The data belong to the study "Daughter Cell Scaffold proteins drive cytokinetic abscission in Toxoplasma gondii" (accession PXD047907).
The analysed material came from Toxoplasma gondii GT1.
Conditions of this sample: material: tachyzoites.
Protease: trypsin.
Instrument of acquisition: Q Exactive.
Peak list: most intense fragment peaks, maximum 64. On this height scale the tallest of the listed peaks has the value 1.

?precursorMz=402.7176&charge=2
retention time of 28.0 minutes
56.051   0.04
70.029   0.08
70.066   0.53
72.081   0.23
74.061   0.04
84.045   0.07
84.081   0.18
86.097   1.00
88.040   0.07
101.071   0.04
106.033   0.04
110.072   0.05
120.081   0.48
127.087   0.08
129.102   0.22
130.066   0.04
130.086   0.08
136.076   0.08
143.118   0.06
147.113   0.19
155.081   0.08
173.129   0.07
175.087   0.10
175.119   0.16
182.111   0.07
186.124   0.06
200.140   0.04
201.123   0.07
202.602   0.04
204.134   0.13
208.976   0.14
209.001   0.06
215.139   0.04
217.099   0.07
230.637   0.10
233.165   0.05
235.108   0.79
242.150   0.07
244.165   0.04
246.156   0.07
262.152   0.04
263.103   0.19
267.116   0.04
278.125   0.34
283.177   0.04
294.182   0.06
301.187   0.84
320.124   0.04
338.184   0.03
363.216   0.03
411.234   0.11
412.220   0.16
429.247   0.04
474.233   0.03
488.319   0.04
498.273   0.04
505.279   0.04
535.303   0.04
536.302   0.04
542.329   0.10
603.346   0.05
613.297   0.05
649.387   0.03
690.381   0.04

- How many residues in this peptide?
  The peptide is 7 residues long.

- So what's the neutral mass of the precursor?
  A neutral mass of 803.421 Da follows from (m/z − 1.00728) × 2.

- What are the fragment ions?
  70.066 is imm. P, 84.045 is imm. Q-17, 84.081 is imm. K-17, 86.097 is imm. L/I, 88.040 is a1, 101.071 is imm. Q, 120.081 is imm. F, 127.087 is internal PG-28, 129.102 is y1-18, 130.086 is y1-17, 147.113 is y1, 155.081 is internal PG, 186.124 is y2-18, 204.134 is y2, 235.108 is a2, 242.150 is internal LQ, 263.103 is b2, 283.177 is y3-18, 301.187 is y3, 411.234 is y4-18, 412.220 is y4-17, 429.247 is y4, 542.329 is y5

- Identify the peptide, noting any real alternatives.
  DFLQPGK
Confidence: confident, 99%

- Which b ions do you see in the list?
  b2.